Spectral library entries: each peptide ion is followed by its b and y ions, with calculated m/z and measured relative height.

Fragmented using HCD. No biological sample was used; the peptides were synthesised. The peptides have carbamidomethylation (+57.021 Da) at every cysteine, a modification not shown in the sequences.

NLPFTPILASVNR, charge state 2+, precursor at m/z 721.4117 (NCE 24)
(228.134,110) "b2+";
(325.187,30) "b3+";
(435.264,30) "y8++";
(475.262,30) "y4+";
(485.788,50) "y9++";
(546.299,40) "y5+";
(573.303,40) "b5+";
(607.848,1000) "y11++";
(659.383,30) "y6+";
(664.390,30) "y12++";
(869.520,360) "y8+";
(970.568,100) "y9+";
(1117.636,40) "y10+";
(1214.689,250) "y11+"

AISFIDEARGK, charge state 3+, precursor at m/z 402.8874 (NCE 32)
(147.113,101) "y1+";
(185.128,124) "b2+";
(204.134,34) "y2+";
(272.160,22) "b3+";
(280.661,22) "y5++";
(338.175,45) "y6++";
(360.235,45) "y3+";
(394.717,112) "y7++";
(431.272,270) "y4+";
(468.251,22) "y8++";
(511.767,67) "y9++";
(560.315,348) "y5+";
(675.342,1000) "y6+";
(788.426,629) "y7+";
(935.495,22) "y8+";
(1022.527,22) "y9+"

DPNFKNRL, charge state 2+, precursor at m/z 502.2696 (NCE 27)
(213.087,10) "b2+";
(327.130,20) "b3+";
(396.230,60) "y6++";
(402.246,30) "y3+";
(444.756,1000) "y7++";
(474.198,10) "b4+";
(530.341,60) "y4+";
(677.409,60) "y5+";
(791.452,30) "y6+"

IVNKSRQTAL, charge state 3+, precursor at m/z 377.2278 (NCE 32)
(132.102,740) "y1+";
(203.139,140) "y2+";
(213.160,290) "b2+";
(402.240,180) "y7++";
(413.748,60) "b7++";
(459.262,350) "y8++";
(464.272,50) "b8++";
(499.791,40) "b9++";
(508.796,110) "y9++";
(588.346,110) "y5+";
(675.378,1000) "y6+";
(803.473,500) "y7+";
(917.516,210) "y8+"

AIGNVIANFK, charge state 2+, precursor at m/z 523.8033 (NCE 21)
(147.113,20) "y1+";
(185.128,340) "b2+";
(242.150,50) "b3+";
(294.181,30) "y2+";
(356.193,70) "b4+";
(408.224,50) "y3+";
(431.743,40) "y8++";
(455.261,160) "b5+";
(479.261,170) "y4+";
(488.285,70) "y9++";
(568.345,40) "b6+";
(592.345,450) "y5+";
(639.382,10) "b7+";
(691.414,120) "y6+";
(805.457,80) "y7+";
(862.478,1000) "y8+"

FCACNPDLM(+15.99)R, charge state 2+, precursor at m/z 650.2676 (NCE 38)
(175.119,523) "y1+";
(308.106,1000) "b2+";
(322.154,114) "y2+";
(324.163,45) "y5++";
(379.143,318) "b3+";
(435.238,432) "y3+";
(539.174,45) "b4+";
(550.265,91) "y4+";
(647.318,841) "y5+";
(761.361,250) "y6+";
(921.392,227) "y7+";
(992.429,250) "y8+"

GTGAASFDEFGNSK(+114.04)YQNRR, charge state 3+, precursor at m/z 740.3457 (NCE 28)
(159.076,80) "b2+";
(175.119,40) "y1+";
(216.098,40) "b3+";
(287.135,100) "b4+";
(358.172,60) "b5+";
(592.273,60) "b7+";
(618.813,100) "y9++";
(692.347,130) "y10++";
(756.869,320) "y11++";
(814.382,590) "y12++";
(887.916,630) "y13++";
(931.432,1000) "y14++";
(966.951,670) "y15++";
(1002.470,100) "y16++";
(1030.980,250) "y17++"

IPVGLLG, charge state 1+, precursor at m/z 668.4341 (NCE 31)
(189.123,70) "y2+";
(211.144,390) "b2+";
(310.213,120) "b3+";
(367.234,1000) "b4+";
(458.297,60) "y5+";
(480.318,780) "b5+";
(555.350,480) "y6+";
(593.402,210) "b6+"

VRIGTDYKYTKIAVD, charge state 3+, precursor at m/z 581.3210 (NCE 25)
(134.045,186) "y1+";
(233.113,128) "y2+";
(256.177,23) "b2+";
(304.150,12) "y3+";
(405.224,23) "y7++";
(417.234,12) "y4+";
(467.261,58) "b8++";
(469.271,105) "y8++";
(527.330,23) "b5+";
(545.329,58) "y5+";
(548.793,116) "b9++";
(550.803,1000) "y9++";
(599.317,93) "b10++";
(642.357,965) "b6+";
(646.377,140) "y6+";
(663.364,81) "b11++";
(719.906,116) "b12++";
(755.425,186) "b13++";
(804.959,105) "b14++";
(805.420,302) "b7+";
(809.440,291) "y7+";
(933.515,47) "b8+"

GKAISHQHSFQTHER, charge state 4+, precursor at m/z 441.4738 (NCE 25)
(175.119,22) "y1+";
(186.124,178) "b2+";
(361.701,44) "b7++";
(436.206,44) "y10+++";
(441.220,178) "y3+";
(452.717,89) "y7++";
(465.217,133) "y11+++";
(502.911,133) "y12+++";
(521.247,133) "y8++";
(526.590,1000) "y13+++";
(542.268,67) "y4+";
(585.276,44) "y9++";
(594.336,44) "b6+";
(653.805,44) "y10++";
(670.327,44) "y5+";
(697.321,178) "y11++";
(817.395,44) "y6+"

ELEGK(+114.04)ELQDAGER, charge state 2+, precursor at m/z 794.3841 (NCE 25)
(175.119,130) "y1+";
(243.134,120) "b2+";
(361.183,410) "y3+";
(372.177,130) "b3+";
(432.220,460) "y4+";
(547.247,580) "y5+";
(580.289,120) "y9++";
(608.799,530) "y10++";
(671.336,250) "b5+";
(673.321,620) "y11++";
(675.306,660) "y6+";
(729.863,180) "y12++";
(788.390,660) "y7+";
(800.378,160) "b6+";
(913.463,160) "b7+";
(917.432,1000) "y8+";
(1041.521,140) "b8+";
(1156.548,150) "b9+";
(1159.570,110) "y9+";
(1216.592,470) "y10+";
(1227.585,100) "b10+";
(1345.634,180) "y11+";
(1413.649,60) "b12+"

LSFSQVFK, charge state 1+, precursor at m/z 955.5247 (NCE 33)
(147.113,340) "y1+";
(201.123,300) "b2+";
(294.181,1000) "y2+";
(348.192,300) "b3+";
(393.250,940) "y3+";
(435.224,540) "b4+";
(521.308,370) "y4+";
(563.282,970) "b5+";
(608.340,720) "y5+";
(662.351,680) "b6+";
(755.409,420) "y6+";
(809.419,110) "b7+";
(842.441,250) "y7+"

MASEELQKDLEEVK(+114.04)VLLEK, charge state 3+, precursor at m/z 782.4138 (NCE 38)
(147.113,650) "y1+";
(203.085,860) "b2+";
(276.155,720) "y2+";
(290.117,300) "b3+";
(389.239,840) "y3+";
(419.159,90) "b4+";
(471.803,90) "y7++";
(502.324,1000) "y4+";
(516.737,90) "b9++";
(548.202,90) "b5+";
(601.392,590) "y5+";
(778.948,180) "y12++";
(789.345,110) "b7+";
(843.530,710) "y6+";
(899.520,130) "y14++";
(942.598,310) "y7+";
(1032.467,290) "b9+";
(1071.641,360) "y8+";
(1072.078,200) "y17++";
(1145.551,120) "b10+";
(1200.683,270) "y9+";
(1274.593,110) "b11+";
(1313.767,120) "y10+";
(1428.794,190) "y11+";
(1556.889,140) "y12+"